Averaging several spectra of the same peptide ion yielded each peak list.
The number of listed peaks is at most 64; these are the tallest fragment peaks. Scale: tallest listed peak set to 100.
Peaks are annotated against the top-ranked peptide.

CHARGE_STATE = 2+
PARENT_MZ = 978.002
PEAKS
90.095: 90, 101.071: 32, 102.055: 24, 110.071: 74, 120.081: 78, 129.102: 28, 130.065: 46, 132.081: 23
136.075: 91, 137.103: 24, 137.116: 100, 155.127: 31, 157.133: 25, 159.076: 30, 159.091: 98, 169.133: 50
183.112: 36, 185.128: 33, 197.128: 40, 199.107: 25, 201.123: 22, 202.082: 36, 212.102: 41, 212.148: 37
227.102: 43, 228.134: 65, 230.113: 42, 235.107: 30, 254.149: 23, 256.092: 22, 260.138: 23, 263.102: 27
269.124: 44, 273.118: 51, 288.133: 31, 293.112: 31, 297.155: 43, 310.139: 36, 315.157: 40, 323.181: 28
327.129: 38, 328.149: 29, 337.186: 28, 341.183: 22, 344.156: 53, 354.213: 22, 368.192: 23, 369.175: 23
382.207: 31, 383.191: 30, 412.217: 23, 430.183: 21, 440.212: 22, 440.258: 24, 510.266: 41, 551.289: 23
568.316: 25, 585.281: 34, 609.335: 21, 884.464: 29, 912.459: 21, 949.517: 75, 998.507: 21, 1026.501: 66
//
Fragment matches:
mz,ion
155.127,y1
212.148,y2
440.258,y4
568.316,y5
949.517,y9
228.134,b2
137.116,y1-H2O
323.181,y3-H2O
551.289,y5-NH3
912.459,y18-H2O 2+
297.155,b3-H2O
368.192,b4-H2O
369.175,b4-NH3
440.212,b5-NH3
212.102,internal SAA-H2O
230.113,internal SAA
269.124,internal PNG
273.118,internal NSA
344.156,internal NSAA
382.207,internal PNGL
510.266,internal PNGLQ
609.335,internal PNGLQV
101.071,immonium Q
102.055,immonium E
136.075,immonium Y
Candidate: LNSAAISDYAPNGLQVEGK[Label:13C(6)15N(2)] (90%)
Elemental formula: C78[13C]6H135N21[15N]2O30
Backbone bonds with an ion: 6 of 18
Species: Escherichia coli

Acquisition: The sample was taken from Escherichia coli. These are HCD spectra.